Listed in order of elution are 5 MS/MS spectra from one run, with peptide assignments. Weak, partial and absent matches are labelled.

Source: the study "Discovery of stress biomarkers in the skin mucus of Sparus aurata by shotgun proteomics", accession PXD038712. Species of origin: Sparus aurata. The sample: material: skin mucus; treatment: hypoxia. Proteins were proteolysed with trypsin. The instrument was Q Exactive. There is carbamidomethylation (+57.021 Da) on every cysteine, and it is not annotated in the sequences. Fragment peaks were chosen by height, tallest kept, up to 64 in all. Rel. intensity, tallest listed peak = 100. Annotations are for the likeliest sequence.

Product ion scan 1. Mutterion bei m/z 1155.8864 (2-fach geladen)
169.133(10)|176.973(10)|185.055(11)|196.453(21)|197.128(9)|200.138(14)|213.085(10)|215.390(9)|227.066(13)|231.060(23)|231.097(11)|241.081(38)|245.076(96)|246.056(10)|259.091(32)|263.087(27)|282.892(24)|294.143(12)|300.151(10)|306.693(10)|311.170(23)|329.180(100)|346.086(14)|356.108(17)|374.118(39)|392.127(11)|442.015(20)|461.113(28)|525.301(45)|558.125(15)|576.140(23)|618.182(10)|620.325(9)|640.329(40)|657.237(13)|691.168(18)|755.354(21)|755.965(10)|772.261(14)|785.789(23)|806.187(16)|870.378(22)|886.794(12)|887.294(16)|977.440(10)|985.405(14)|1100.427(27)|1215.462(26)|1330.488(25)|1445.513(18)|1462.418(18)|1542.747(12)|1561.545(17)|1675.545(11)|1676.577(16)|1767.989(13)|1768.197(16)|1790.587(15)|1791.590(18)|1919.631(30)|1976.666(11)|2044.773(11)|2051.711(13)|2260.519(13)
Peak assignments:
int. PV-CO	169.133
int. PV	197.128
b2	200.138
int. DD	231.060
int. EE-CO	231.097
int. EE-H2O	241.081
y2-H2O	245.076
int. EE	259.091
y2	263.087
b3-H2O	311.170
b3	329.180
int. DDD	346.086
y3-H2O	374.118
y3	392.127
int. DDDD	461.113
b5	525.301
y5-H2O	618.182
b6	640.329
b12-NH3^2	657.237
b7	755.354
b14-NH3^2	772.261
b8	870.378
b16-H2O^2	886.794
b16-NH3^2	887.294
b9	985.405
b10	1100.427
b11	1215.462
b12	1330.488
b13	1445.513
b15	1675.545
b16	1790.587
b16 isotope	1791.590
b17	1919.631
Interpretation: KAEPVDDDDDDDDDDDEEED
Reliability: 99%

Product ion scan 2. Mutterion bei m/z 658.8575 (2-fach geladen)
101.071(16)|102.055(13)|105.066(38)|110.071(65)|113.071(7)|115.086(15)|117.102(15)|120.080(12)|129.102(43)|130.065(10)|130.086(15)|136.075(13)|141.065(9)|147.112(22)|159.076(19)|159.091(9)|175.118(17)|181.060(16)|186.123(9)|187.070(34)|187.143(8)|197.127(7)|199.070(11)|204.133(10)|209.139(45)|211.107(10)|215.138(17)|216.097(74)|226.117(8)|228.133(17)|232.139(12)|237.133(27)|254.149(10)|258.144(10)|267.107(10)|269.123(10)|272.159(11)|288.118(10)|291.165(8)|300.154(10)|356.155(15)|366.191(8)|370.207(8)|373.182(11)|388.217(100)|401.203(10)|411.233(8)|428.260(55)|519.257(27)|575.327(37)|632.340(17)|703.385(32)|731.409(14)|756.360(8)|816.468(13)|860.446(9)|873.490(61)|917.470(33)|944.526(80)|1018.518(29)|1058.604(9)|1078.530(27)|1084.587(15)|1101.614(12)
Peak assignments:
immonium Q	101.071
immonium F	120.080
y1	175.118
b2-NH3	199.070
b2	216.097
y2	232.139
int. PVG	254.149
b3-NH3	356.155
int. AGLQ	370.207
b3	373.182
y4-NH3	411.233
y4	428.260
y5	575.327
y6	703.385
y7	816.468
y8	873.490
y9	944.526
y10-NH3	1084.587
y10	1101.614
Interpretation: SQR[Deamidated]AGLQFPVGR
Reliability: 90%

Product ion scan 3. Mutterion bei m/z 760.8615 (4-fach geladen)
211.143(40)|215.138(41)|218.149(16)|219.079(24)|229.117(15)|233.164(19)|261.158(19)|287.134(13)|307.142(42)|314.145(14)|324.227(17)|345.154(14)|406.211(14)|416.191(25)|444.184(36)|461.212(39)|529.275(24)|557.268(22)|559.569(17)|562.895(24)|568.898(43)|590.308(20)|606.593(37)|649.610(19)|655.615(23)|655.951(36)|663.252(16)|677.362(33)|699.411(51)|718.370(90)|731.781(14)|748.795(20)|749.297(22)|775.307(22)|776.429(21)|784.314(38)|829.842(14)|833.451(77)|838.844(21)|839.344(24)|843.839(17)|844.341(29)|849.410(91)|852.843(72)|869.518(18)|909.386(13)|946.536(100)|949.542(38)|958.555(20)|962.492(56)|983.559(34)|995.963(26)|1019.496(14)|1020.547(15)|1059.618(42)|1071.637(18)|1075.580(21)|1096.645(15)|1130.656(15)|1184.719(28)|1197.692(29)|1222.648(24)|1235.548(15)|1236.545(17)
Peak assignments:
a2	215.138
y2	218.149
b14^3	568.898
y6	590.308
b15^3	606.593
b16^3	655.615
b16^3 isotope	655.951
y8	718.370
b12^2	748.795
b12^2 isotope	749.297
b13-H2O^2	775.307
b13^2	784.314
b14-H2O^2	843.839
b14-H2O^2 isotope	844.341
y9	849.410
b14^2	852.843
b15^2	909.386
y10	962.492
y11	1075.580
y12	1222.648
Interpretation: ELHEDEEFHQSDAHIFIIMGASGDLAK as its M+1 isotope
Reliability: 90%

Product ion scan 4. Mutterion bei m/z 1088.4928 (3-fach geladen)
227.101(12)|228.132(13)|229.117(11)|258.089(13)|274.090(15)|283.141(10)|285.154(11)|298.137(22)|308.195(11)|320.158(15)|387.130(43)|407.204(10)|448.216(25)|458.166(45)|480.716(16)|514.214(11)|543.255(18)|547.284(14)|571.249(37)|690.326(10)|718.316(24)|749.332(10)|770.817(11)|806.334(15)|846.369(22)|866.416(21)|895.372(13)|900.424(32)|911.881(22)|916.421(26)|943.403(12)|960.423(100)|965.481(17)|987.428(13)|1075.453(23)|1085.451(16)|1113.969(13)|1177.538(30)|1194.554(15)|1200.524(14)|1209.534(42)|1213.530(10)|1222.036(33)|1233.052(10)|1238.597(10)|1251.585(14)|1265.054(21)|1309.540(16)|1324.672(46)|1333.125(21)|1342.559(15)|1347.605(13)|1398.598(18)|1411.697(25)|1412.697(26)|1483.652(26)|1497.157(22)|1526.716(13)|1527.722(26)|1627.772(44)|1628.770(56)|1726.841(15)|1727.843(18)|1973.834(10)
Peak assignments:
b2	258.089
int. PEA	298.137
b3	387.130
b4	458.166
a5	543.255
b5	571.249
a6	690.326
b6	718.316
b7	846.369
y17^2	987.428
b10	1177.538
y21-H2O^2	1200.524
y21^2	1209.534
y22-NH3^2	1265.054
y17	1973.834
Interpretation: CPEALFQPSFLGMESCGIHETTYNSIM[Oxidation]K
Reliability: 50%
Lower-ranked matches: CPEALFQPSFLGM[Oxidation]ESCGIHETTYNSIMK (40%)

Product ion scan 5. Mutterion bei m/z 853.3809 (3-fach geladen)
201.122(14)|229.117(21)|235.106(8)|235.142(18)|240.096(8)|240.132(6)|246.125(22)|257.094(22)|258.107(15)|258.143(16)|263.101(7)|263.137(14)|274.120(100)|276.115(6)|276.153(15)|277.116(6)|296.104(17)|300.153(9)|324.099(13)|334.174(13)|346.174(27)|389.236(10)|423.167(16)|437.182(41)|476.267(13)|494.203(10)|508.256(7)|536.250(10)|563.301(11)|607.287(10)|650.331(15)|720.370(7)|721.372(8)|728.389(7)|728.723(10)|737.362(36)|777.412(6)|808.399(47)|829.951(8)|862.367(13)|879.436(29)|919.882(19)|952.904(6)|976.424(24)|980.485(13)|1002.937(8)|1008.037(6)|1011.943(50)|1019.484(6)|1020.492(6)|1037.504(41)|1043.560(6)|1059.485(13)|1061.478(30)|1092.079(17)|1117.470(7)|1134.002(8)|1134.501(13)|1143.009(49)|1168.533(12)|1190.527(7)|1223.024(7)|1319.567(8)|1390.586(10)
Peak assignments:
int. SL	201.122
int. LD	229.117
int. DF-CO	235.106
int. YV-CO	235.142
int. EQ-H2O	240.096
a2	246.125
int. EQ	258.107
y2-H2O	258.143
int. DF	263.101
int. YV	263.137
b2	274.120
y2	276.153
int. FE	277.116
int. CY-CO	296.104
int. ALD	300.153
int. CY	324.099
int. YVA	334.174
y3	389.236
int. CYV	423.167
b3	437.182
y4	476.267
int. CYVA	494.203
a4	508.256
b4	536.250
y5	563.301
b5	607.287
y6	650.331
b6	720.370
y7	737.362
y8	808.399
y16^2	862.367
y9	879.436
y17^2	919.882
y18^2	976.424
y10	980.485
y19-H2O^2	1002.937
y19^2	1011.943
y11-H2O	1019.484
y11-H2O isotope	1020.492
y11	1037.504
y20^2	1061.478
y21-H2O^2	1134.002
y21-NH3^2	1134.501
y21^2	1143.009
y12	1168.533
y22^2	1223.024
y13	1319.567
b11	1390.586
Interpretation: LCYVALDFEQEMGTAASSSSLEK with a sodium ion in place of a proton (+21.982 Da); the site is not settled
Reliability: 90%